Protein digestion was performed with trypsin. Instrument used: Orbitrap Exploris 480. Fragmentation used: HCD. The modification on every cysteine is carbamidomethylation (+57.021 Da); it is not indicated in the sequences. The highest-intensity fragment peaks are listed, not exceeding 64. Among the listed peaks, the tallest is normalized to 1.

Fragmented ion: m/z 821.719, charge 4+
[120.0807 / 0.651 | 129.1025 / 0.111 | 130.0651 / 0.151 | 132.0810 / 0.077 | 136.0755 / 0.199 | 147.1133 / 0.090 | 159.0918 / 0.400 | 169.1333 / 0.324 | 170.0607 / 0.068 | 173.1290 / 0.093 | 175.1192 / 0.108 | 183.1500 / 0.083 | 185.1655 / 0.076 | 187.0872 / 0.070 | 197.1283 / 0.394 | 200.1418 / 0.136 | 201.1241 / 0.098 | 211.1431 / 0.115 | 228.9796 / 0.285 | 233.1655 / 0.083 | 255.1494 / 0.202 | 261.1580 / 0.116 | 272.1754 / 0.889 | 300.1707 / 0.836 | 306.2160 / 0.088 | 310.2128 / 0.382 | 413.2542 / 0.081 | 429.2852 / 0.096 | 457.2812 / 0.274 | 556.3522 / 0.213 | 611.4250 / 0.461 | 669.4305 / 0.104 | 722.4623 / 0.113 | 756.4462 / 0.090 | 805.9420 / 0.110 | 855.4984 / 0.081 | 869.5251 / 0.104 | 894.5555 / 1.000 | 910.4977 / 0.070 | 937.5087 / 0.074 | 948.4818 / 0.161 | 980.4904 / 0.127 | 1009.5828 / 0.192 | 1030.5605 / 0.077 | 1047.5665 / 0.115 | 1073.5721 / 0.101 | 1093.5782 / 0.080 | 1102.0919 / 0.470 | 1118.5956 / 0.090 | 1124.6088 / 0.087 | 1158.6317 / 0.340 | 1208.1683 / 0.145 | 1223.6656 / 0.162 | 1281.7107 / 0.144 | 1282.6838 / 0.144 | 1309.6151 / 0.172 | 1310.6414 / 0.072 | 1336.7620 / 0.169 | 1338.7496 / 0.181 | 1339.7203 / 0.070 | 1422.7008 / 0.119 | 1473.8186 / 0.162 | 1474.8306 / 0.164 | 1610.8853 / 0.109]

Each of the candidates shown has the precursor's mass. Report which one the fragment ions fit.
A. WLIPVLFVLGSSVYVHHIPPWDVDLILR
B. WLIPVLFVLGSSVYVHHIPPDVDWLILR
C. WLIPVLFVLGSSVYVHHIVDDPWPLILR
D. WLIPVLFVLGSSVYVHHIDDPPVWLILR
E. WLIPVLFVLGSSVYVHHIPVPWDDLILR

WLIPVLFVLGSSVYVHHIVDDPWPLILR (C). Compare the matched b and y ions: 15 for A, 15 for B, 20 for C, 15 for D and 15 for E.

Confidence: 0.99
Identified fragments: 175.1192 (y1) | 611.4250 (y5) | 306.2160 (y5²⁺) | 894.5555 (y7) | 1009.5828 (y8) | 1124.6088 (y9) | 1223.6656 (y10) | 1336.7620 (y11) | 1473.8186 (y12) | 1610.8853 (y13) | 805.9420 (y13²⁺) | 1073.5721 (y18²⁺) | 1102.0919 (y19²⁺) | 1158.6317 (y20²⁺) | 1208.1683 (y21²⁺) | 1281.7107 (y22²⁺) | 300.1707 (b2) | 413.2542 (b3) | 722.4623 (b6) | 869.5251 (b7) | 1093.5782 (y19-NH3²⁺) | 272.1754 (a2) | 169.1333 (int. PV-CO) | 183.1500 (int. IP-CO) | 197.1283 (int. PV) | 211.1431 (int. IP) | 233.1655 (int. LF-CO) | 261.1580 (int. LF) | 310.2128 (int. IPV) | 457.2812 (int. PVLF) | 556.3522 (int. PVLFV) | 669.4305 (int. PVLFVL) | 120.0807 (F immonium) | 136.0755 (Y immonium) | 159.0918 (W immonium) | 1474.8306 (y12+i)